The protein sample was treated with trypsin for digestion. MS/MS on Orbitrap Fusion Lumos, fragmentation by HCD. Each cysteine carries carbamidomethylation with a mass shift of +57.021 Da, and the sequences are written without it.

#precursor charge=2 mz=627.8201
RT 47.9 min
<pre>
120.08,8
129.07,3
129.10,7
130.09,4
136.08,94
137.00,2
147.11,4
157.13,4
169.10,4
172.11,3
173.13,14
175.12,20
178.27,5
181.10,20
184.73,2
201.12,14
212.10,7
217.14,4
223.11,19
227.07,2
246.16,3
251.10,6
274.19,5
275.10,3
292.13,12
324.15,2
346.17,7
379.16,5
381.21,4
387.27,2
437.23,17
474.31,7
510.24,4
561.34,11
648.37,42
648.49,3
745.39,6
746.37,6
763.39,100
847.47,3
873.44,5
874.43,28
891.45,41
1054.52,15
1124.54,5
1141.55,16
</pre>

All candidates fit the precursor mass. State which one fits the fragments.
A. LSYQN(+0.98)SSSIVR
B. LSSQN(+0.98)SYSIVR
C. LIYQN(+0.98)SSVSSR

A, sequence LSYQN(+0.98)SSSIVR.

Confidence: confident, 99%
Peaks accounted for: [(763.39, "y7"), (136.08, "Y immonium"), (648.37, "y6"), (891.45, "y8"), (874.43, "y8-NH3"), (175.12, "y1"), (223.11, "internal-SY-CO"), (437.23, "y8-H2O^2+"), (1141.55, "y10"), (1054.52, "y9"), (173.13, "a2"), (201.12, "b2"), (292.13, "internal-YQ"), (561.34, "y5"), (346.17, "b3-H2O"), (474.31, "y4"), (746.37, "y7-NH3"), (745.39, "y7-H2O"), (251.10, "internal-SY"), (274.19, "y2"), (873.44, "y8-H2O"), (1124.54, "y10-NH3"), (379.16, "internal-SYQ"), (387.27, "y3")]